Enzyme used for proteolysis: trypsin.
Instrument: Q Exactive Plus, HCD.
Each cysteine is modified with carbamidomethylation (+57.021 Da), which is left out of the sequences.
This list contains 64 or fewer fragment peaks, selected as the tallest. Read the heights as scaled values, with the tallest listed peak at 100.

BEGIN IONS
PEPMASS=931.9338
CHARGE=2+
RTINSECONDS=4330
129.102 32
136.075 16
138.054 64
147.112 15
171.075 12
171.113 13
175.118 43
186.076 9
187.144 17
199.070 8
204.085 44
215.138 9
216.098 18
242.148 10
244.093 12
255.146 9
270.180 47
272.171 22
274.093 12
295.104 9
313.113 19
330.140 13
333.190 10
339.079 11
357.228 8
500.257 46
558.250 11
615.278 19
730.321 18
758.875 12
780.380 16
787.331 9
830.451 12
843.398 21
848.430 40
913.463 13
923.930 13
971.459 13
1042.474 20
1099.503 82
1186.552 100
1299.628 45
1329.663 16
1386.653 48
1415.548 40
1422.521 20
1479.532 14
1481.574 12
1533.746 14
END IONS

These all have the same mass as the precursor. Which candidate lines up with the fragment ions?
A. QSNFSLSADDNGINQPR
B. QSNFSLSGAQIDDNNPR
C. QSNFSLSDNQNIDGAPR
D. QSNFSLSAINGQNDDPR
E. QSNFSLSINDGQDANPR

Candidate B: QSNFSLSGAQIDDNNPR. The b and y ion matches total 10 for A, 15 for B, 9 for C, 9 for D and 9 for E.

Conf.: 0.99
Matched peaks: y1 = 175.118; b2-NH3 = 199.070; b2 = 216.098; int. QI = 242.148; y2-NH3 = 255.146; y2 = 272.171; b3-NH3 = 313.113; b3 = 330.140; y4 = 500.257; y5 = 615.278; y6 = 730.321; y7 = 843.398; y8 = 971.459; y9 = 1042.474; y10 = 1099.503; y11 = 1186.552; y12 = 1299.628; y13 = 1386.653; y14 = 1533.746